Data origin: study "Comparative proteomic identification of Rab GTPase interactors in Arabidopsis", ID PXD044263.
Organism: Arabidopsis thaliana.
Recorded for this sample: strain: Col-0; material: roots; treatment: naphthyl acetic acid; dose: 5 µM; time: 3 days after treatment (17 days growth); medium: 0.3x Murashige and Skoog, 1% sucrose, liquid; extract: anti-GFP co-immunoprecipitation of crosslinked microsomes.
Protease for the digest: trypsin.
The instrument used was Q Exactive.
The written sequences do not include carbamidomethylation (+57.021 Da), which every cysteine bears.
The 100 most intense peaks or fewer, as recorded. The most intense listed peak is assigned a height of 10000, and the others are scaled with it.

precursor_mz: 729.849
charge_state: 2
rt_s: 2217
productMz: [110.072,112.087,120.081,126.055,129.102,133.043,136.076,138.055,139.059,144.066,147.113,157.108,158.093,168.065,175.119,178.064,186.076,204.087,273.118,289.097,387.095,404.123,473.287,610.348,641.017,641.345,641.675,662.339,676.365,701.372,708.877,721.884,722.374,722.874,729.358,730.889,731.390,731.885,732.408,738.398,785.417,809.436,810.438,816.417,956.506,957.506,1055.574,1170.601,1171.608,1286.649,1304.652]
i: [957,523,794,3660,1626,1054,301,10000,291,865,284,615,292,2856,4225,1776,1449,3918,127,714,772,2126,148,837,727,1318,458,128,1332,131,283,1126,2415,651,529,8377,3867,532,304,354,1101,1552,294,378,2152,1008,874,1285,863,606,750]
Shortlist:
- CQDVFAQHNAIR | 99%
Modifications: only the fixed ones
Formula: C61H95N21O19S
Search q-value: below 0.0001
Observed mass: 1457.683 Da
Order not shown by the fragments: C1-Q2, N9-I11
Labelled peaks:
175.119,y1
956.506,y8
404.123,b3
809.436,y7
1170.601,y10
133.043,a1
957.506,y8 isotope
110.072,immonium H
1055.574,y9
1171.608,y10 isotope
610.348,y5
120.081,immonium F
387.095,b3-NH3
289.097,b2
157.108,y1-H2O
112.087,immonium R-NH3
738.398,y6
810.438,y7 isotope
158.093,y1-NH3
473.287,y4